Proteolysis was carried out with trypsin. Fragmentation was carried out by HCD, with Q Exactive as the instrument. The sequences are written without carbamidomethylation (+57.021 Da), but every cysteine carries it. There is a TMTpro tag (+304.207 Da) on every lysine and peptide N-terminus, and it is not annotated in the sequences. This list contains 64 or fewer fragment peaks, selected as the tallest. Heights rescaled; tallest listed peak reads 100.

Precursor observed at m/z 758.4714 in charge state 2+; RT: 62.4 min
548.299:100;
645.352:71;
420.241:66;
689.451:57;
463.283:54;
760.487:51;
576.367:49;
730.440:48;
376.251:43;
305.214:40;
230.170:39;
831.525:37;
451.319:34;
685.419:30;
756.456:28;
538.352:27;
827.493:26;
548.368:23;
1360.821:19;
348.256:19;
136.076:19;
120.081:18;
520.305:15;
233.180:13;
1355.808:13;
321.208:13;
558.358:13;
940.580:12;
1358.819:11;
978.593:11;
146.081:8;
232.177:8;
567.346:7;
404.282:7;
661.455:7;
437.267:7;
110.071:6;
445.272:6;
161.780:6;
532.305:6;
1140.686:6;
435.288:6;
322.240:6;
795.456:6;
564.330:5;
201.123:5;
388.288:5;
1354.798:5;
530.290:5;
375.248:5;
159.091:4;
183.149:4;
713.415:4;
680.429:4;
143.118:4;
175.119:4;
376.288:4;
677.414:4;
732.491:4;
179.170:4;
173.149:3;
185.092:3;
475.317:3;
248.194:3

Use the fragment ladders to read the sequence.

Charge 2+ and m/z 758.4714 put the neutral mass of the precursor at 1514.928 Da.

The y-ion series, read from the C-terminus, with a start of 19.018 (water plus a proton):
y1 451.319: +432.301 = K(+304.21)
y2 538.352: +87.033 = S
y3 685.419: +147.067 = F
y4 756.456: +71.037 = A
y5 827.493: +71.037 = A
y6 940.580: +113.087 = L/I
y8 1140.686: +200.106 = tentatively L/I + S, or T + V, order unknown
Subtract the last y ion from the whole peptide (MH+): 375.25 = A with the terminal +304.21

The b series goes from the N-terminus, and its starting value is a proton (1.007):
b1 376.251: +375.244 = A with the terminal +304.21
b2 463.283: +87.032 = S
b3 576.367: +113.084 = L/I
b4 689.451: +113.084 = L/I
b5 760.487: +71.036 = A
b6 831.525: +71.038 = A
b7 978.593: +147.068 = F
Spacing between the final b ion and MH+ minus water: 519.33 = tentatively K(+304.21) + S, order unknown

Match: ASILAAFSK, calculated mass 1514.932 Da. The ladders do not distinguish L from I.

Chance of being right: 0.99
Matched peaks: immonium F 120.08; int(SI) 201.12; intact tag 305.21; a1 348.26; b1 376.25; a2 435.29; b2-H2O 445.27; y1 451.32; b2 463.28; y2 538.35; a3 548.37; b3-H2O 558.36; b3 576.37; a4 661.46; y3 685.42; b4 689.45; a5 732.49; y4 756.46; b5 760.49; y5 827.49; b6 831.53; y6 940.58; b7 978.59; y8 1140.69